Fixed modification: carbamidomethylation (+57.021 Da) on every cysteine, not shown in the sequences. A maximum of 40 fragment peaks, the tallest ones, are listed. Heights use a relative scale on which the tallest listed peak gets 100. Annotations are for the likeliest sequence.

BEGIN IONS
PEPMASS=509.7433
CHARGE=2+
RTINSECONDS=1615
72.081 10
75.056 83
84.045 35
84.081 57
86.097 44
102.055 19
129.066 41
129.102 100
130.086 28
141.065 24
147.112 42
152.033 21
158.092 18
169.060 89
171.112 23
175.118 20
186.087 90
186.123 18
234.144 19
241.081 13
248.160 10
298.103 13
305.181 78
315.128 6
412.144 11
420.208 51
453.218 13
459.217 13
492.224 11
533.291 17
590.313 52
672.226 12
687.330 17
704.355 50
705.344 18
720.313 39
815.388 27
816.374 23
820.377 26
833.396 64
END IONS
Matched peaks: 147.112 -> y1; 248.160 -> y2; 305.181 -> y3; 420.208 -> y4; 533.291 -> y5; 590.313 -> y6; 704.355 -> y7; 833.396 -> y8; 186.087 -> b2; 315.128 -> b3; 129.102 -> y1-H2O; 130.086 -> y1-NH3; 687.330 -> y7-NH3; 815.388 -> y8-H2O; 816.374 -> y8-NH3; 169.060 -> b2-NH3; 298.103 -> b3-NH3; 412.144 -> b4-NH3; 158.092 -> a2; 171.112 -> int(GL); 84.045 -> Imm-E-H2O; 84.081 -> Imm-K-NH3; 86.097 -> Imm-L/I; 102.055 -> Imm-E
Best candidate: GQENGLDGTK
Confidence: 0.99
Mods: none
Formula: C40H67N13O18
Calculated mass: 1017.4727 Da
Intensity explained: 72%
Precursor neutral mass: 1017.472 Da
Residues the ladder does not order: G1-Q2

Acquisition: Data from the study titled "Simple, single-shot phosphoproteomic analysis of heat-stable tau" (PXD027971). Species in the dataset: Macaca mulatta and Rattus norvegicus. Sample conditions: material: dorsolateral prefrontal cortex; time: 15.5 years of age; age group: young; extract: heat-stable fraction, total lysate (unenriched). The protease used was trypsin. The instrument used was Q Exactive.